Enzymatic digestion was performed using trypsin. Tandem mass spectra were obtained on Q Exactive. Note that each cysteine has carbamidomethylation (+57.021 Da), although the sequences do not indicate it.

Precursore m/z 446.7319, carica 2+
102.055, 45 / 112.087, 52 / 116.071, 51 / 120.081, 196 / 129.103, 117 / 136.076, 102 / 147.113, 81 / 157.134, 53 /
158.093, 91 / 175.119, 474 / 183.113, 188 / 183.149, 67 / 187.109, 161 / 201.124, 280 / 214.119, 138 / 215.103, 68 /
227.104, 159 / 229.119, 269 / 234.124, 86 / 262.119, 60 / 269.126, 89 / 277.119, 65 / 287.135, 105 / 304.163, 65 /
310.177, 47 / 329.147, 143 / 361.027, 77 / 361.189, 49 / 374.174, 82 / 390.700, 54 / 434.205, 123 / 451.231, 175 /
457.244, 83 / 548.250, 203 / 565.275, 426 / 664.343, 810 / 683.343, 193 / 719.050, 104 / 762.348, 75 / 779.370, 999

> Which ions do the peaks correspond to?
| m/z | ion |
|---|---|
| 175.12 | y1 +R |
| 304.16 | y2 +E |
| 451.23 | y3 +F |
| 565.28 | y4 +N |
| 664.34 | y5 +V |
| 779.37 | y6 +D |
| 229.12 | b2 +ID |
| 158.09 | y1-NH3 |
| 287.14 | y2-NH3 |
| 434.21 | y3-NH3 |
| 548.25 | y4-NH3 |
| 762.35 | y6-NH3 |
| 310.18 | b3-H2O |
| 201.12 | a2 |
| 187.11 | internal DV-CO |
| 214.12 | internal VN |
| 215.10 | internal DV |
| 234.12 | internal NF-CO |
| 262.12 | internal NF |
| 277.12 | internal FE |
| 329.15 | internal DVN |
| 361.19 | internal VNF |
| 102.06 | imm. E |
| 112.09 | imm. R-NH3 |
| 120.08 | imm. F |

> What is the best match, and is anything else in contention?
IDVNFER
ID confidence: 99%

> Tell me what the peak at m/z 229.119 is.
The ion b2 accounts for m/z 229.119: the first 2 residues (ID), charge 1+.

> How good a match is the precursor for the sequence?
Calculation gives m/z 446.7298, hence an error of +4.7 ppm.